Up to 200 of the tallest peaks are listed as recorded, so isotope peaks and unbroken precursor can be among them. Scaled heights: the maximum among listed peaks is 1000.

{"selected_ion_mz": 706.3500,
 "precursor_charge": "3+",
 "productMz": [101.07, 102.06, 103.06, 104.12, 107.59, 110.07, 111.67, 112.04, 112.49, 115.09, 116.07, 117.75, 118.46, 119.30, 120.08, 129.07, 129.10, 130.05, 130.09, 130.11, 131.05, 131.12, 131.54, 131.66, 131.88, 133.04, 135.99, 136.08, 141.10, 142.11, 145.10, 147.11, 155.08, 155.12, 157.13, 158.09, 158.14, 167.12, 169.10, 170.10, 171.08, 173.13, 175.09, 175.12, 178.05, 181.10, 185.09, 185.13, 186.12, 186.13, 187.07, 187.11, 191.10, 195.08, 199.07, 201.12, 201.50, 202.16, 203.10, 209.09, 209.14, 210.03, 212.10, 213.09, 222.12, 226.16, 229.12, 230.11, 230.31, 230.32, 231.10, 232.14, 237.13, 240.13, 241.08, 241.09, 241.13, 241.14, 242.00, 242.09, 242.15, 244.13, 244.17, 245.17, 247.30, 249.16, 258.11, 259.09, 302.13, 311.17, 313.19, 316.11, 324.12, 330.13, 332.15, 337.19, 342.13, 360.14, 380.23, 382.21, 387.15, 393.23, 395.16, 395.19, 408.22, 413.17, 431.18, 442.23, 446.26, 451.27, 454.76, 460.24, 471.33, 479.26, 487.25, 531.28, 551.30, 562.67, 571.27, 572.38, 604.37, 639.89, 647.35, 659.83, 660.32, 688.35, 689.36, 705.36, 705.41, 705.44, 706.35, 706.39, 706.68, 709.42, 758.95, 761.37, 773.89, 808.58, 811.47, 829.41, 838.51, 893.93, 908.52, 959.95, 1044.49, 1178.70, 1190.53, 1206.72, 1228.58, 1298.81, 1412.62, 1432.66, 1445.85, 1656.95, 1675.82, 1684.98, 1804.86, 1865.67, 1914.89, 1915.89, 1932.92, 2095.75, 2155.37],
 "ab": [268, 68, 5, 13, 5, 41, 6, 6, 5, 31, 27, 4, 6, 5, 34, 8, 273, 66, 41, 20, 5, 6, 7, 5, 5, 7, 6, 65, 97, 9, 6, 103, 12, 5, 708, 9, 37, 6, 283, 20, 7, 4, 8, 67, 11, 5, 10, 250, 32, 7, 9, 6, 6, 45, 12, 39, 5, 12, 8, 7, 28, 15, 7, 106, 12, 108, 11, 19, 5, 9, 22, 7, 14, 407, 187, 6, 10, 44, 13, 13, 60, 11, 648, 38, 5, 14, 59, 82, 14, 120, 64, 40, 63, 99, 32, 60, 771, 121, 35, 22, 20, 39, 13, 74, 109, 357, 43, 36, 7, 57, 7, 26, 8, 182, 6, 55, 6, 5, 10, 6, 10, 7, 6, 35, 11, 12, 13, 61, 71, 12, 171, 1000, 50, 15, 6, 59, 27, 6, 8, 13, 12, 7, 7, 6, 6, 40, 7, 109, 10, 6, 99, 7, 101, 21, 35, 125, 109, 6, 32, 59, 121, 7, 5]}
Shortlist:
1) ALQEEIDRESGKTEASEPK, 99%
Modifications: none
Molecular formula: C87H145N25O36
Theoretical neutral mass: 2116.0284 Da
Mass error: -0.1 ppm
Intensity explained: 36%
Cleavages seen: 13 of 18
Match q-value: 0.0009
Source protein: Lysine-rich nucleolar protein 1 (Knop1, Q9Z2Q2)
Neutral mass: 2116.028 Da
Ions assigned:
m/z 157.13: a2
m/z 244.17: y2
m/z 129.10: y1-H2O
m/z 101.07: imm. Q
m/z 185.13: b2
m/z 706.35: parent³⁺
m/z 1932.92: y17
m/z 1804.86: y16
m/z 226.16: y2-H2O
m/z 147.11: y1
m/z 102.06: imm. E
m/z 313.19: b3
m/z 1915.89: y17-NH3
m/z 761.37: y7
m/z 531.28: y5
m/z 706.68: parent³⁺ M+1
m/z 130.09: y1-NH3
m/z 245.17: y2 M+1
m/z 158.14: a2 M+1
m/z 442.23: b4
m/z 1675.82: y15
m/z 659.83: y12²⁺
m/z 1914.89: y17-H2O
m/z 773.89: y14²⁺
m/z 460.24: y4
m/z 387.15: int QEE
m/z 130.11: y1-H2O M+1
m/z 302.13: int TEA
m/z 829.41: b15²⁺
m/z 660.32: y6
m/z 1228.58: b11
m/z 571.27: b5
m/z 893.93: y16-H2O²⁺
m/z 186.13: b2 M+1
m/z 167.12: b2-H2O
m/z 187.11: y3²⁺
m/z 103.06: imm. E M+1

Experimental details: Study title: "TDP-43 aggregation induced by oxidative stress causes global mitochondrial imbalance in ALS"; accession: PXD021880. Taxon: Mus musculus. Proteins were subjected to digestion with trypsin. Instrument used: Q Exactive HF. Note that fragments of known charge are reported as if singly charged.